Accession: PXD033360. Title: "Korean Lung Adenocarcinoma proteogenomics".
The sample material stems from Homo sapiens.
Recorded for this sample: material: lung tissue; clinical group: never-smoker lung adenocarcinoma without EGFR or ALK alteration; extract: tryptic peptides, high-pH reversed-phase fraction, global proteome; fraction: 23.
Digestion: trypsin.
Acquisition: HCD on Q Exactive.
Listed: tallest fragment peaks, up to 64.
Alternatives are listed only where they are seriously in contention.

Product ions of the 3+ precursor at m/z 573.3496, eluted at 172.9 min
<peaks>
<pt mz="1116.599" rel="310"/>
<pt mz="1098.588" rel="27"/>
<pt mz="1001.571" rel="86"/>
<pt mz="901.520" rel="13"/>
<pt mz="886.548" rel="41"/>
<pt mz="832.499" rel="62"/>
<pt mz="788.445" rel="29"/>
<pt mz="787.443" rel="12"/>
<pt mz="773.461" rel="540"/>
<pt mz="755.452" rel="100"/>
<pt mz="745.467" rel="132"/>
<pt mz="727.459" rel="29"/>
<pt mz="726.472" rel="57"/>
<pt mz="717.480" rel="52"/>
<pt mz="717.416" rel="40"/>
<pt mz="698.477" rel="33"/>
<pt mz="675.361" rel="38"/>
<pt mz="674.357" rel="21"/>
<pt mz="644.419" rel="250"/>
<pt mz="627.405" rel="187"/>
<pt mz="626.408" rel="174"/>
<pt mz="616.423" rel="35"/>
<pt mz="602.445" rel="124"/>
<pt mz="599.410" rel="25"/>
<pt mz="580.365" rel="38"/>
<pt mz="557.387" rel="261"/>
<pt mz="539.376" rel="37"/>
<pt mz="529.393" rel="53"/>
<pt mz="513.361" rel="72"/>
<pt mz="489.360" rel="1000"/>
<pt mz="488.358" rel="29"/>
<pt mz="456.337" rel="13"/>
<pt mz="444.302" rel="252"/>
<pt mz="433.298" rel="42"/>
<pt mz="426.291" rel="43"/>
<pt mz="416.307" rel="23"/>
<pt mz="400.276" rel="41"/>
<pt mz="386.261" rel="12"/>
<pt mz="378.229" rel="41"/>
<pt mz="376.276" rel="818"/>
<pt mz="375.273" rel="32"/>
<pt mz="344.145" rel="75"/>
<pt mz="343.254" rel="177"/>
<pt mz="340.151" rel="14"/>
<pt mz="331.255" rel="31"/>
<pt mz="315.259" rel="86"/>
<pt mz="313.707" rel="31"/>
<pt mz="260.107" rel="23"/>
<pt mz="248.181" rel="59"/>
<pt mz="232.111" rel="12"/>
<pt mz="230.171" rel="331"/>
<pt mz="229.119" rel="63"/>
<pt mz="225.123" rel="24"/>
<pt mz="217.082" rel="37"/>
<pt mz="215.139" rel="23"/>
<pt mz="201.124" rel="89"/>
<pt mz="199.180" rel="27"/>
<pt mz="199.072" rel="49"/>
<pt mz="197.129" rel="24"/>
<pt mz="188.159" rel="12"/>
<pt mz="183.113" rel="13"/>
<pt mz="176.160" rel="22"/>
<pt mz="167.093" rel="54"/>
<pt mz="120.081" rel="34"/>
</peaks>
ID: (tmt)-LTLSELDDIIK(tmt)
ID confidence: firm
Formula: C72[13C]8H138N14[15N]2O24 | Calculated monoisotopic mass: 1717.0279 Da | Precursor mass error: -0.5 ppm | Backbone bonds with an ion: 10 of 10 | Source protein: Laminin subunit alpha-4 (LAMA4, Q16363) | Location: 546-556 | Observed mass: 1717.027 Da
Ions assigned: 183.113 int. LS-H2O | 197.129 int. TL-H2O | 199.072 int. SE-H2O | 201.124 int. LS | 215.139 int. TL | 217.082 int. SE | 229.119 int. LD | 230.171 intact tag | 315.259 a1 | 343.254 b1 | 344.145 int. LDD | 376.276 y1 | 416.307 a2 | 426.291 b2-H2O | 444.302 b2 | 489.360 y2 | 529.393 a3 | 539.376 b3-H2O | 557.387 b3 | 602.445 y3 | 616.423 a4 | 626.408 b4-H2O | 644.419 b4 | 745.467 a5 | 755.452 b5-H2O | 773.461 b5 | 832.499 y5 | 886.548 b6 | 1001.571 b7 | 1098.588 b8-H2O | 1116.599 b8